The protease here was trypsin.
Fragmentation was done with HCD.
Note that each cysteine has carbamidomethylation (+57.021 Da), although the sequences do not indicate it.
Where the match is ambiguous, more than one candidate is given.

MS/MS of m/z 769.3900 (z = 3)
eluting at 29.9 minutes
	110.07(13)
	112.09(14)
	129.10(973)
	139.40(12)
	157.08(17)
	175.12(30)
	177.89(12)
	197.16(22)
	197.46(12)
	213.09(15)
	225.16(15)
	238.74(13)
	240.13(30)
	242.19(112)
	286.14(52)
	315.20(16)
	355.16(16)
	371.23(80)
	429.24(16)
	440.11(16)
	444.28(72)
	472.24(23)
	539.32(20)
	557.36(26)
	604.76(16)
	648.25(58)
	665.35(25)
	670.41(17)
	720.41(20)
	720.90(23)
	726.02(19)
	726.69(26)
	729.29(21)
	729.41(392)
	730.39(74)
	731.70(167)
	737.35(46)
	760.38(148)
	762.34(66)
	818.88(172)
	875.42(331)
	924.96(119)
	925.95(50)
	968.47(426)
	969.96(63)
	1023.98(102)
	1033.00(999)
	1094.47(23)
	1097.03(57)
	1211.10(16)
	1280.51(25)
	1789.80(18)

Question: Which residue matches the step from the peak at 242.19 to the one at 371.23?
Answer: Gap of 129.04 observed, consistent with residue mass 129.04 for glutamate (E).

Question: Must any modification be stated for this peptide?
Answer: Modifications to report: none.

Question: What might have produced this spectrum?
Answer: IKESVIISRGESSCPVCQTR
Estimated confidence: 99%
Other possibilities: none close

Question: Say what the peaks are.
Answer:
112.09 → immonium R-17
175.12 → y(1)
225.16 → b(2)-17
242.19 → b(2)
371.23 → b(3)
429.24 → int(ESVI)
539.32 → b(5)-18
670.41 → b(6)
731.70 → y(19)^3
760.38 → y(6)
762.34 → y(13)^2
818.88 → y(14)^2
875.42 → y(15)^2
924.96 → y(16)^2
968.47 → y(17)^2
1023.98 → y(18)-18^2
1033.00 → y(18)^2
1094.47 → y(9)
1097.03 → y(19)^2
1280.51 → y(11)